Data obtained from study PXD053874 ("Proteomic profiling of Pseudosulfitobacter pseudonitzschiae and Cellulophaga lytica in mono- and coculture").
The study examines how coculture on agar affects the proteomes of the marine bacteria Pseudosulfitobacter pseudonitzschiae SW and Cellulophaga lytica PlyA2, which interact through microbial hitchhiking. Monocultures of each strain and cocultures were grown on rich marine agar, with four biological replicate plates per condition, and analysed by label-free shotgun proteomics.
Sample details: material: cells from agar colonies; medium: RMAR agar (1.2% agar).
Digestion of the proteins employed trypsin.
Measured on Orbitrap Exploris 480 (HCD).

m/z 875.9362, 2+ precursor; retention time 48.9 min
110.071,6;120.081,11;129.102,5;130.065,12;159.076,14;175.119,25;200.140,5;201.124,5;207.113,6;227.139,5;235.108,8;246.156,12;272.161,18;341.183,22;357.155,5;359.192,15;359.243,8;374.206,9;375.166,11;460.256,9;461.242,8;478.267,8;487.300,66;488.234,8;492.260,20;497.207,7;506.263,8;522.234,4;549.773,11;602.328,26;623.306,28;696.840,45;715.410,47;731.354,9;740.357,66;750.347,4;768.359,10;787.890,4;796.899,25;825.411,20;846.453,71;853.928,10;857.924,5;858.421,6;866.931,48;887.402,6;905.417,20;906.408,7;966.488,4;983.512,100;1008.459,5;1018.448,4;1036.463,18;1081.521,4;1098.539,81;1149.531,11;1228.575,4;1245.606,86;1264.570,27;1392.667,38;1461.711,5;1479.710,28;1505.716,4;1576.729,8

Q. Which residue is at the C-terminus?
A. Arginine (R).

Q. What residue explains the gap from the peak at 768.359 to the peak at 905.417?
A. The gap amounts to 137.058; the matching residue is histidine (H) at residue mass 137.059.

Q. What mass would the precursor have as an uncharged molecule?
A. 1749.858 Da, calculated as (m/z − 1.00728) × 2.

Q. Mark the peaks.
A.
110.07 Imm-H
120.08 Imm-F
159.08 b2
175.12 y1
201.12 internal LS
207.11 internal SF-CO
235.11 internal SF
246.16 y2
272.16 b3
341.18 b4-H2O
359.19 b4
359.24 y3
478.27 a5
487.30 y4
492.26 y8^2+
497.21 internal SFFD
506.26 b5
549.77 y9^2+
602.33 y5
623.31 y10^2+
696.84 y11^2+
715.41 y6
731.35 y12-H2O^2+
740.36 y12^2+
750.35 b7-H2O
768.36 b7
787.89 y13-H2O^2+
796.90 y13^2+
825.41 y14^2+
846.45 y7
866.93 p-H2O^2+
887.40 b8-H2O
905.42 b8
966.49 y8-NH3
983.51 y8
1008.46 a9
1018.45 b9-H2O
1036.46 b9
1081.52 y9-NH3
1098.54 y9
1228.58 y10-NH3
1245.61 y10
1264.57 b11
1392.67 y11
1479.71 y12
1505.72 b13

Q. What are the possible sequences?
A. {"TGLSFFDHMLDQLAR": 0.99}